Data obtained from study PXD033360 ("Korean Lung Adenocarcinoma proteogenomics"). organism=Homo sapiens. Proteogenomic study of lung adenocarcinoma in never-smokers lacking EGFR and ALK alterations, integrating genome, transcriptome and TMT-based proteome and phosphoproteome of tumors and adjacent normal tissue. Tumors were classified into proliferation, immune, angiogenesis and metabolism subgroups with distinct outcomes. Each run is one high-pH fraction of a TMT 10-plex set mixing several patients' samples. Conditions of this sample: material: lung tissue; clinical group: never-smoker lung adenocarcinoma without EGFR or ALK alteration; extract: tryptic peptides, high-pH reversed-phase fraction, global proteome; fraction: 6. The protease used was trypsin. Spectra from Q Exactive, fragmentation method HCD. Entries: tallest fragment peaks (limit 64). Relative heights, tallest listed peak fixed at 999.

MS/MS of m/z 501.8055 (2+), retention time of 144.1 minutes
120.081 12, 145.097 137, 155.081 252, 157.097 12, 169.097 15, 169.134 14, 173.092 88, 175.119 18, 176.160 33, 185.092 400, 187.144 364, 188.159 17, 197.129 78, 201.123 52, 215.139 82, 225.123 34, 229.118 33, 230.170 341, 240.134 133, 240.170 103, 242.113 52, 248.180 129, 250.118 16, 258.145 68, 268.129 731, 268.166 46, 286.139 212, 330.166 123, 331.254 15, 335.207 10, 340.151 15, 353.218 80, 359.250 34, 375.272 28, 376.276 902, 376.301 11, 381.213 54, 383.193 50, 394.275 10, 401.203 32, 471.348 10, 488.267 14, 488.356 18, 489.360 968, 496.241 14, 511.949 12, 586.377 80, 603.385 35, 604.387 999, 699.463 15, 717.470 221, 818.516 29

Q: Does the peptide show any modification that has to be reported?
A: Yes, the peptide is modified: acetylation on the N-terminus and a TMT 6/10/11-plex tag on K7.

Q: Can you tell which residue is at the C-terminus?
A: Lysine, i.e. K.

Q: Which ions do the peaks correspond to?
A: AT-28 internal = 145.097 | AT-18 internal = 155.081 | a2 = 157.097 | AT internal = 173.092 | b2 = 185.092 | TL-28 internal = 187.144 | TL-18 internal = 197.129 | LD-28 internal = 201.123 | TL internal = 215.139 | LD internal = 229.118 | cleaved tag = 230.170 | a3 = 258.145 | b3-18 = 268.129 | b3 = 286.139 | TLD internal = 330.166 | y1-17 = 359.250 | y1 = 376.276 | b4-18 = 381.213 | ATLD internal = 401.203 | y2-18 = 471.348 | y2 = 489.360 | b5-18 = 496.241 | y3-18 = 586.377 | y3 = 604.387 | y4-18 = 699.463 | y4 = 717.470 | y5 = 818.516

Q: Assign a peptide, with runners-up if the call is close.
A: (+42.01)-AATLDLK(+229.16)
Confidence in the match: almost certain, 99%

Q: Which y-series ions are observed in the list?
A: y1, y2, y3, y4 and y5.

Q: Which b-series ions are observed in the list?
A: b2 and b3.

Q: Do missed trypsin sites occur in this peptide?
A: The peptide contains none.

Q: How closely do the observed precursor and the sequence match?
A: Since the calculated m/z is 501.8053, the error works out to +0.4 ppm.